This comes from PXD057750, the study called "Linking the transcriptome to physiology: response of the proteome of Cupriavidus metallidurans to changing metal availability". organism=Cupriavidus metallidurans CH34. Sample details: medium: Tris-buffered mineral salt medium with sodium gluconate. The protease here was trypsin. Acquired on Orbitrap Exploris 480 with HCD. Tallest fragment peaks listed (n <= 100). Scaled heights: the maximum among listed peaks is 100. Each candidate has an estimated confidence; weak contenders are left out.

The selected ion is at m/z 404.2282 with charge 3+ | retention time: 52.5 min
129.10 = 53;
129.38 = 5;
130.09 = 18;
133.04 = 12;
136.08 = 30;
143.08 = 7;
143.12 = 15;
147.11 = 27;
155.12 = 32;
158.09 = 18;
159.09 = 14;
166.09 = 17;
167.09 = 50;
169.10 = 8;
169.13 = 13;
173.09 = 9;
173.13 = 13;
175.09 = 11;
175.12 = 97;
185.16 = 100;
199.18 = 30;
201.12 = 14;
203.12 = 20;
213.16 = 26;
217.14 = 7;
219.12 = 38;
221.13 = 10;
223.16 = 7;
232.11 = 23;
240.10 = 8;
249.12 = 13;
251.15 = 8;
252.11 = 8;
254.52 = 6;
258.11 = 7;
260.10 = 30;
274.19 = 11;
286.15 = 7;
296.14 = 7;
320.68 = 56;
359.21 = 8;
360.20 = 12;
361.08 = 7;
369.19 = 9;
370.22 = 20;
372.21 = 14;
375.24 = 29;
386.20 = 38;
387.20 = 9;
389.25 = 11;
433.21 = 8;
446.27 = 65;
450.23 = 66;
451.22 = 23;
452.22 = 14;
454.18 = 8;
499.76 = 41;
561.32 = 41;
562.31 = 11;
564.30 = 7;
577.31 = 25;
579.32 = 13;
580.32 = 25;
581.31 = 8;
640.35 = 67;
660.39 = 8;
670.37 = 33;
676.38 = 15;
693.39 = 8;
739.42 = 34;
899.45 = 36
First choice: VLVC[Carbamidomethyl]VH[Carbamidomethyl]GLTR (confidence 0.90)
Mods: carbamidomethylation on C4 and carbamidomethylation on H6 | Precursor mass error: -2.0 ppm | Explained intensity: 41% | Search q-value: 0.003 | Protein match: Hydrolase, alpha/beta fold family (Rmet_1157, Q1LP83) | Residues: 34-43 | Organism: Cupriavidus metallidurans
Explained peaks:
ion	m/z
y1+	175.12
y3+	389.25
y4+	446.27
y5+	640.35
y5++	320.68
y6+	739.42
y6++	370.22
y7+	899.45
y7++	450.23
y8++	499.76
b2+	213.16
y1-NH3+	158.09
a2+	185.16
Imm-C(cam)	133.04